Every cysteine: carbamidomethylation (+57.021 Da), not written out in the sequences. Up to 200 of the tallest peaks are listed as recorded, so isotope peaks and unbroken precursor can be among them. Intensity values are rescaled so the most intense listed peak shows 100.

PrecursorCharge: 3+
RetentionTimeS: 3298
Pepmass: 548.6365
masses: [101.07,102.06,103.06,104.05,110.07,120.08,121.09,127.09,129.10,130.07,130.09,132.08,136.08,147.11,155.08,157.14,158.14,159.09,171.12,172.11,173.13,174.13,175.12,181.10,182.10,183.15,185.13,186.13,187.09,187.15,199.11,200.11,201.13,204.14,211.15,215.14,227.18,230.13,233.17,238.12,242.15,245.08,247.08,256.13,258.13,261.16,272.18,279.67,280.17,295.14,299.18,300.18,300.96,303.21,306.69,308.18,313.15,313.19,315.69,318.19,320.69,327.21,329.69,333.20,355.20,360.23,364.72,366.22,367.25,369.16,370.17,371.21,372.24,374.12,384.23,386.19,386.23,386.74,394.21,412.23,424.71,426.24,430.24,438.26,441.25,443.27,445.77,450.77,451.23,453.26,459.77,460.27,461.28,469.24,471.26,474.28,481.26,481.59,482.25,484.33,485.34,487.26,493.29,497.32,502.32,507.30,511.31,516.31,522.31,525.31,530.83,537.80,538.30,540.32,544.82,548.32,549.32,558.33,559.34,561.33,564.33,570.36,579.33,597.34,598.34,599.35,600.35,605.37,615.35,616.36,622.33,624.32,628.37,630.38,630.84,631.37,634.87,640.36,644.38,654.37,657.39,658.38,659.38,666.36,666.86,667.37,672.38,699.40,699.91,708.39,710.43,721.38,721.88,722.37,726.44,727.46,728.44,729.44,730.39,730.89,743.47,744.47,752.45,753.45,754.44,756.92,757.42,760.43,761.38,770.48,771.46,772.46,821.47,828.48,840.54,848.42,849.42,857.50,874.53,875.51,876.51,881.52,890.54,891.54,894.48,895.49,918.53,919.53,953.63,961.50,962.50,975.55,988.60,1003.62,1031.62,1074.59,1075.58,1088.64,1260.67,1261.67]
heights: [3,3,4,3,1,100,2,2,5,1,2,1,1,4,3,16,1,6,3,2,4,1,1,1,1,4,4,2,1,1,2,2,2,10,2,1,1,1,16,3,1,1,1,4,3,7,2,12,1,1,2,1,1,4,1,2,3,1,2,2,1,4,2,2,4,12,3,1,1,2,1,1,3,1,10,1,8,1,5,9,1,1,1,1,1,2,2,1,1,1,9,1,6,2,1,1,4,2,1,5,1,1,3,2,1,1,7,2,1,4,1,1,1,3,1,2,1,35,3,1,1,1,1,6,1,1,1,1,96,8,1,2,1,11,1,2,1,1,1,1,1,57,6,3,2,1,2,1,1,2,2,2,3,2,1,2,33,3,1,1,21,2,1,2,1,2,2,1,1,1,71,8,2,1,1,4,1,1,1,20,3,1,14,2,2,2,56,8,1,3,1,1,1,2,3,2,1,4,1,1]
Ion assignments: y1 (147.11); y2 (333.20); y4 (624.32); y5 (761.38); y6 (848.42); y6^2 (424.71); y7 (961.50); y7^2 (481.26); y8 (1074.59); y8^2 (537.80); y9 (1260.67); y9^2 (630.84); y10^2 (666.36); y11^2 (730.39); y11^3 (487.26); b2 (185.13); b3 (313.19); b4 (384.23); y1-H2O (129.10); y1-NH3 (130.09); y9-NH3^2 (622.33); y11-H2O^2 (721.38); y11-NH3^2 (721.88); b4-H2O (366.22); a2 (157.14); Q immonium (101.07); H immonium (110.07); Y immonium (136.08); W immonium (159.09); a2 iso1 (158.14); y8^2 iso1 (538.30); y10^2 iso1 (666.86); y11-NH3^2 iso1 (722.37); y11^2 iso1 (730.89); y6 iso1 (849.42); y7 iso1 (962.50); y9 iso1 (1261.67)
Peptide call: AIQAWLLSHYQWK
Assignment confidence: 90%
Mods: none | Chemical formula: C80H114N20O18 | Precursor mass error: +15.6 ppm | Bonds covered: 10 of 12 | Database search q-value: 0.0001 | Observed mass: 1642.888 Da | Order not shown by the fragments: A1-I2, Y10-Q11
Further peaks fit a co-eluting peptide: RPIGSFIFLGPTGVGK, 3+, precursor 549.33. Ions: y2 (204.14); y3 (303.21); y4 (360.23); b3 (367.25); y5 (461.28); b5 (511.31); y6 (558.33); y7 (615.35); b6 (658.38); y8 (728.44); b7 (771.46); y9 (875.51); b8 (918.53); y10 (988.60); b9 (1031.62); b10 (1088.64)

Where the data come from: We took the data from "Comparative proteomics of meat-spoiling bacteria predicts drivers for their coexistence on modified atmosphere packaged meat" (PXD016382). Digest: trypsin. Instrument: Q Exactive HF-X, HCD.